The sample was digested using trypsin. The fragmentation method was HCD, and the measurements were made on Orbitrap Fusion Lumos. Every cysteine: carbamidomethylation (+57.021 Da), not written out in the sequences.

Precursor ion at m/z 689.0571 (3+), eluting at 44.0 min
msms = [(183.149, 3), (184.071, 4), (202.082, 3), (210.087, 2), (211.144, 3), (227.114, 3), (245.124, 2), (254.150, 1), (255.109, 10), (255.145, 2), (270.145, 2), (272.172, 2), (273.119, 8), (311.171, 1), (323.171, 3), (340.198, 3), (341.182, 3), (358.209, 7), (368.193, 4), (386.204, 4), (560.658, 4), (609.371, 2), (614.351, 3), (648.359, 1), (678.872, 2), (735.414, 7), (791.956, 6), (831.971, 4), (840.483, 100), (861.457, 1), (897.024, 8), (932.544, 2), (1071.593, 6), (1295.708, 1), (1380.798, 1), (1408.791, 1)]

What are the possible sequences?
GGSALPLIERPITFNNIPR
Confidence: firm

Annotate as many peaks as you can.
183.149 [internal LP-CO] | 184.071 [b3-H2O] | 202.082 [b3] | 211.144 [internal LP] | 245.124 [a4] | 255.109 [b4-H2O] | 255.145 [y2-NH3] | 272.172 [y2] | 273.119 [b4] | 358.209 [a5] | 368.193 [b5-H2O] | 386.204 [b5] | 609.371 [internal PLIER] | 614.351 [y10²⁺] | 678.872 [y11²⁺] | 735.414 [y12²⁺] | 791.956 [y13²⁺] | 831.971 [y14-NH3²⁺] | 840.483 [y14²⁺] | 861.457 [y7] | 897.024 [y15²⁺] | 932.544 [y16²⁺] | 1071.593 [y9]

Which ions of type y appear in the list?
y2, y7, y9, y10, y11, y12, y13, y14, y15 and y16.

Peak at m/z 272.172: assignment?
The peak at m/z 272.172 comes from y2, that is, the last 2 residues (PR), charge 1+.

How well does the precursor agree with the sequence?
A theoretical m/z of 689.0566 puts the error at +0.7 ppm.